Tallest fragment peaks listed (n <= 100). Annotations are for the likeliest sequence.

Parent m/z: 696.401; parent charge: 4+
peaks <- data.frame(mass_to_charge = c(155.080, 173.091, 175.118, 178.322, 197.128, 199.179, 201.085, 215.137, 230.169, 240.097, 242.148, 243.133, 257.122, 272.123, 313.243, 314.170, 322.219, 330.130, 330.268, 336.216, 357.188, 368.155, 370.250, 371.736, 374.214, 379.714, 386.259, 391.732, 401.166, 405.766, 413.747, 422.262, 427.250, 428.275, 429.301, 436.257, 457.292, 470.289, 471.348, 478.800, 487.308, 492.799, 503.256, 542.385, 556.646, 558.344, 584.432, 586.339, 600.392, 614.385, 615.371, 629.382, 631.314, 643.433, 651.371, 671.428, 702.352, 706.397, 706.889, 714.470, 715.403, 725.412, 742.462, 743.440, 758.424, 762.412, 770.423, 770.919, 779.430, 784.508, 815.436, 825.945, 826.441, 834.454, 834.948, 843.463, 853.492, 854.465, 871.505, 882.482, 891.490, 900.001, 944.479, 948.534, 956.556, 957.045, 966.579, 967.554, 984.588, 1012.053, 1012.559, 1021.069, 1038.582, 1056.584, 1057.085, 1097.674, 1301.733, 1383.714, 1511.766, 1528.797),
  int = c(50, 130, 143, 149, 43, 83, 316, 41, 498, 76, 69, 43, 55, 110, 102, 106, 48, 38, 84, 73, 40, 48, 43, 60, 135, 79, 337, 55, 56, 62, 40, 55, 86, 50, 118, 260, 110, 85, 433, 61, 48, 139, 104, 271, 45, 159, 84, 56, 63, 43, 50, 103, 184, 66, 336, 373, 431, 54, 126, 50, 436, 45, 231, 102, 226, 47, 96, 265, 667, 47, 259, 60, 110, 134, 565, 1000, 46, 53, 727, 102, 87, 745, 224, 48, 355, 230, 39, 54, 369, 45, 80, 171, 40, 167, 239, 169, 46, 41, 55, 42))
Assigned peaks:
ion	m/z
y1	175.118
y3	374.214
y4	503.256
y5	631.314
y6	702.352
y7	815.436
y8	944.479
y9	1301.733
y9++	651.371
y10++	715.403
y11++	779.430
y12++	843.463
y13++	900.001
y15++	1021.069
y16++	1056.584
b2	471.348
b3	542.385
b4	671.428
b4++	336.216
b5	742.462
b5++	371.736
b6	871.505
b6++	436.257
b7	984.588
b7++	492.799
b8	1097.674
y3-NH3	357.188
y10-H2O++	706.397
y10-NH3++	706.889
y11-H2O++	770.423
y11-NH3++	770.919
y12-H2O++	834.454
y12-NH3++	834.948
y13-NH3++	891.490
y15-H2O++	1012.053
y15-NH3++	1012.559
b6-H2O	853.492
b6-H2O++	427.250
b7-H2O	966.579
a4	643.433
a5	714.470
int. AE-CO	173.091
int. AE	201.085
int. EL-CO	215.137
int. LQ	242.148
int. EL	243.133
int. QQ	257.122
int. AEA	272.123
int. AEL	314.170
int. EAE	330.130
int. AEAE	401.166
int. K[TMT6plex]A	429.301
int. K[TMT6plex]E	487.308
int. K[TMT6plex]AE	558.344
int. K[TMT6plex]EL	600.392
int. QQK[TMT6plex]	614.385
int. K[TMT6plex]AEA	629.382
cleaved tag	230.169
y16++ M+1	1057.085
Sequence: LK[TMT6plex]AEAELLQQQK[TMT6plex]ELAQEQAR
Reliability: 0.99
Modifications: a TMT 6/10/11-plex tag on K2 and a TMT 6/10/11-plex tag on K12; Monoisotopic mass: 2781.5754 Da; Bond coverage: 17 of 19; Species: Homo sapiens; Measured neutral mass: 2781.575 Da; Order not shown by the fragments: L1-K2, Q18-A19

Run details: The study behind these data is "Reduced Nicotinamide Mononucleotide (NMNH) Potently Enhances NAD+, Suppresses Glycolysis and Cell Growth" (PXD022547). The biological source of the sample is Homo sapiens. Experimental condition: material: cultured cells. Proteins were proteolysed with trypsin. Acquired on Orbitrap Fusion Lumos with HCD.